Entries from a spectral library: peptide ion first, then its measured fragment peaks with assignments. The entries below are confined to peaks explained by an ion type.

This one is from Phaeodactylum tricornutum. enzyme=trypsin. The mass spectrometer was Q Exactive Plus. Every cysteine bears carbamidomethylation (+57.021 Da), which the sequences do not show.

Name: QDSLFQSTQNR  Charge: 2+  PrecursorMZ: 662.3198
101.071 ... 48 a1
120.081 ... 50 Imm-F
175.119 ... 79 y1
226.082 ... 24 b2-H2O
227.066 ... 20 b2-NH3
244.093 ... 39 b2
313.114 ... 37 b3-H2O
331.122 ... 22 b3
426.197 ... 17 b4-H2O
427.182 ... 24 b4-NH3
518.270 ... 19 y4
605.300 ... 80 y5
653.311 ... 40 precursor-H2O^2
716.330 ... 23 y6-NH3
733.357 ... 79 y6
880.426 ... 100 y7
993.513 ... 18 y8
1080.539 ... 38 y9
Posterior probability: 99%

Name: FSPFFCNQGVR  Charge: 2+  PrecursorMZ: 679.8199
101.071 ... 15 Imm-Q
120.080 ... 100 Imm-F
129.102 ... 55 internal GV-CO
157.096 ... 8 internal GV
158.091 ... 9 y1-NH3
175.118 ... 45 y1
185.091 ... 10 internal SP
207.111 ... 21 a2
217.132 ... 59 internal PF-CO
245.127 ... 33 internal PF
562.766 ... 25 y9^2
573.314 ... 11 y5
733.336 ... 35 y6
880.402 ... 74 y7
1027.475 ... 39 y8
1124.522 ... 24 y9
Posterior probability: 99%